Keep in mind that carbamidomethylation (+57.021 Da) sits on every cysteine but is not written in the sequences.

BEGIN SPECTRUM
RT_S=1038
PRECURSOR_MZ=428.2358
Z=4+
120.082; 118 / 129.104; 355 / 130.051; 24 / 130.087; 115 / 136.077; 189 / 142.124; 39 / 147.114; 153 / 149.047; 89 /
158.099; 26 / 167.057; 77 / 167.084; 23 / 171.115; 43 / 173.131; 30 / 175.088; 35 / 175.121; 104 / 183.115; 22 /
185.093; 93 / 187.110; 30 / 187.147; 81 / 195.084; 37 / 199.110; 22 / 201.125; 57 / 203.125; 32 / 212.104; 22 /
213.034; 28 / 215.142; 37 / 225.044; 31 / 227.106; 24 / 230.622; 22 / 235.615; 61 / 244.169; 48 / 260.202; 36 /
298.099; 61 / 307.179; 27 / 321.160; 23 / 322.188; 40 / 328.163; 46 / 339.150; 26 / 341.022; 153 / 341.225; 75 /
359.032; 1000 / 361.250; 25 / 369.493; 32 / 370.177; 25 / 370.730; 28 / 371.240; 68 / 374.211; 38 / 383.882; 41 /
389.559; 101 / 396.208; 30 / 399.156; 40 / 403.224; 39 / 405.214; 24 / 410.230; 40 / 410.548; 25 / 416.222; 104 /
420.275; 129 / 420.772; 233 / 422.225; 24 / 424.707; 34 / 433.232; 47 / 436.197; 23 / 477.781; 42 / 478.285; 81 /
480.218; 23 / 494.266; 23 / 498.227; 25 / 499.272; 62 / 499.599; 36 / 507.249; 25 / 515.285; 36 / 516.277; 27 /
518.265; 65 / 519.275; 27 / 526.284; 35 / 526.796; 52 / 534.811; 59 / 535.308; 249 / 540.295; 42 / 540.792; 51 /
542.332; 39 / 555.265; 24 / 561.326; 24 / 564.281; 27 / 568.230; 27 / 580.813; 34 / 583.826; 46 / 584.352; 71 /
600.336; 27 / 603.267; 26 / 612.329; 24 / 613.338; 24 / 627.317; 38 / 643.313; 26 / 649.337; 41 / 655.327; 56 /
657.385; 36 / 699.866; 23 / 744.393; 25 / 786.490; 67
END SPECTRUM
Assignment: LTPTHYLTKHDVER
Match confidence: 0.85
Alternative assignments: another sequence or form 0.15
Modifications: none; Elemental formula: C76H120N22O23; Calculated monoisotopic mass: 1708.8897 Da; Matched intensity: 13%; Cleavages seen: 9 of 13; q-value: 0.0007; Protein: Dolichyl-diphosphooligosaccharide--protein glycosyltransferase subunit 2 (RPN2, P04844); Cleavage: one end was not made by the enzyme; Stretches of unproven order: L1-T2, L7-K9, V12-E13
Peak annotations: 136.08 -> imm. Y, 175.12 -> y1, 187.15 -> a2, 215.14 -> b2, 328.16 -> y5^2, 403.22 -> y3, 433.23 -> y10^3, 499.27 -> y8^2, 518.27 -> y4, 580.81 -> y9^2, 649.34 -> y10^2, 655.33 -> y5, 699.87 -> y11^2

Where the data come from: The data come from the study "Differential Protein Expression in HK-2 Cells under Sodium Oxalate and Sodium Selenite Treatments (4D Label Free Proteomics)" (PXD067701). Sample: Homo sapiens. The proteins had been digested by trypsin. The instrument was Q Exactive, and the fragmentation method was HCD.